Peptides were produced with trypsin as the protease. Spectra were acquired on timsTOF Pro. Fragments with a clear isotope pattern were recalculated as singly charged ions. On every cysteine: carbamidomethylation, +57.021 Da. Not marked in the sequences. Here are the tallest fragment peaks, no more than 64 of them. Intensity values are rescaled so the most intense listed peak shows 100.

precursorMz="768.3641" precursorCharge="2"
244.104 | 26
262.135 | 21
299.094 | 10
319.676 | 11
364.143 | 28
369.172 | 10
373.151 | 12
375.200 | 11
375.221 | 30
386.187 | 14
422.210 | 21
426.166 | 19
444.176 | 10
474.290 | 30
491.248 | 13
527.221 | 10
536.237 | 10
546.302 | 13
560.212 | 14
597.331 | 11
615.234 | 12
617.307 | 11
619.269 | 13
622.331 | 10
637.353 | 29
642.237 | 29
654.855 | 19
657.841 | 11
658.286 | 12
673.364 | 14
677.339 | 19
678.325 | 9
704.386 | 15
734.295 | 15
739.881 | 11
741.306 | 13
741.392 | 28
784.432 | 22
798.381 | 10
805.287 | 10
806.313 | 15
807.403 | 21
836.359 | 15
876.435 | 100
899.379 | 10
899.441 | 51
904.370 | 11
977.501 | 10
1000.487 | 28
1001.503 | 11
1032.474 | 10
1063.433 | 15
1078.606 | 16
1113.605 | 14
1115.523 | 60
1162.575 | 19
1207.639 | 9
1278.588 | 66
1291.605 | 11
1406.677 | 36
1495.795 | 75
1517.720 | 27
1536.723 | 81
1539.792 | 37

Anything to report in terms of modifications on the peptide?
No, there is none to report.

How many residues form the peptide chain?
12 amino acid residues.

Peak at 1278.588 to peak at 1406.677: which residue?
Measured gap 128.089 versus residue mass 128.095: a match to lysine (K).

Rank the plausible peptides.
EKYDTDFYVLDK (near certain, 99%)

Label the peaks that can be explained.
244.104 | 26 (none)
262.135 | 21 (y2+)
299.094 | 10 (none)
319.676 | 11 (none)
364.143 | 28 (none)
369.172 | 10 (none)
373.151 | 12 (none)
375.200 | 11 (none)
375.221 | 30 (y3+)
386.187 | 14 (none)
422.210 | 21 (none)
426.166 | 19 (DFY internal)
444.176 | 10 (none)
474.290 | 30 (y4+)
491.248 | 13 (YVLD internal)
527.221 | 10 (none)
536.237 | 10 (b4+)
546.302 | 13 (none)
560.212 | 14 (none)
597.331 | 11 (none)
615.234 | 12 (none)
617.307 | 11 (none)
619.269 | 13 (b5-H2O+)
622.331 | 10 (none)
637.353 | 29 (y5+)
642.237 | 29 (none)
654.855 | 19 (none)
657.841 | 11 (none)
658.286 | 12 (none)
673.364 | 14 (none)
677.339 | 19 (none)
678.325 | 9 (none)
704.386 | 15 (none)
734.295 | 15 (b6-H2O+)
739.881 | 11 (none)
741.306 | 13 (none)
741.392 | 28 (none)
784.432 | 22 (y6+)
798.381 | 10 (none)
805.287 | 10 (none)
806.313 | 15 (none)
807.403 | 21 (none)
836.359 | 15 (none)
876.435 | 100 (none)
899.379 | 10 (b7+)
899.441 | 51 (y7+)
904.370 | 11 (none)
977.501 | 10 (none)
1000.487 | 28 (y8+)
1001.503 | 11 (none)
1032.474 | 10 (none)
1063.433 | 15 (none)
1078.606 | 16 (none)
1113.605 | 14 (none)
1115.523 | 60 (y9+)
1162.575 | 19 (none)
1207.639 | 9 (none)
1278.588 | 66 (y10+)
1291.605 | 11 (none)
1406.677 | 36 (y11+)
1495.795 | 75 (none)
1517.720 | 27 (none)
1536.723 | 81 (none)
1539.792 | 37 (none)

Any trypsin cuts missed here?
It contains 1, located after K2.

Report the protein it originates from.
Aspartate--tRNA ligase, cytoplasmic (Dars1, Q922B2), residues 382 to 393.

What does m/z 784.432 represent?
That peak, m/z 784.432, is y6+: the last 6 residues (FYVLDK), charge 1+.